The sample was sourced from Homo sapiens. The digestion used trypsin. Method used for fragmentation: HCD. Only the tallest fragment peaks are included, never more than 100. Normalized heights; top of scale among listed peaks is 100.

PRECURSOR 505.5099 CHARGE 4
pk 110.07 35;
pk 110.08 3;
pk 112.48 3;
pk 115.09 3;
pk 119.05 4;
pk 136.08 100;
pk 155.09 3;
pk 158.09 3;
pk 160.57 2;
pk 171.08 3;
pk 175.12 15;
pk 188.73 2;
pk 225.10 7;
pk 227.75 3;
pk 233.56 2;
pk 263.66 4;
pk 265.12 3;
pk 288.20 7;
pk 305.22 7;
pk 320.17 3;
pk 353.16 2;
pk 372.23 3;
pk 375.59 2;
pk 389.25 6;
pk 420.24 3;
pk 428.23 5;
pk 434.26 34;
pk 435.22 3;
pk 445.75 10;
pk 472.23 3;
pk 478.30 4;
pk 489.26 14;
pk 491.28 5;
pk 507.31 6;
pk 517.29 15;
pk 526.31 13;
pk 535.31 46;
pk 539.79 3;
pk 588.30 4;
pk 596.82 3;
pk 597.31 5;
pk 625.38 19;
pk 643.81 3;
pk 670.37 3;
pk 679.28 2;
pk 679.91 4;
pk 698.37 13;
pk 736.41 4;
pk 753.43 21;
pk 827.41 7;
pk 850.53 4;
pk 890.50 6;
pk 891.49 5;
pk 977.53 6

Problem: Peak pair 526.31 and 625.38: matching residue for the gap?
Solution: The peaks are 99.07 apart, matching valine (V) with residue mass 99.07.

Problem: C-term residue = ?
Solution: Residue: arginine (R).

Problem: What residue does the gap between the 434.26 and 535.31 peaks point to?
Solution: The spacing of 101.05 matches threonine (T), whose residue mass is 101.05.

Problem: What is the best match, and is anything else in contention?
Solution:
  (tmtpro)-ETYENTSHQVHTLR, probability 99%

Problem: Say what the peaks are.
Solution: 110.07 immonium H; 136.08 immonium Y; 158.09 y1-NH3; 175.12 y1; 225.10 internal SH; 263.66 y4++; 265.12 internal TY; 288.20 y2; 305.22 tag ion; 353.16 internal SHQ; 372.23 y3-NH3; 389.25 y3; 434.26 b1; 445.75 y7++; 489.26 y8++; 507.31 a2; 517.29 b2-H2O; 526.31 y4; 535.31 b2; 539.79 y9++; 588.30 y10-NH3++; 596.82 y10++; 625.38 y5; 670.37 a3; 698.37 b3; 736.41 y6-NH3; 753.43 y6; 827.41 b4; 890.50 y7; 977.53 y8

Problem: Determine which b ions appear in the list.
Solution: b1, b2, b3 and b4.

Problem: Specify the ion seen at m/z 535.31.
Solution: The annotation at m/z 535.31 is b2, which stands for the first 2 residues (ET), charge 1+.

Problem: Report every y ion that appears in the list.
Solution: y1, y2, y3, y4, y5, y6, y7, y8, y9 and y10.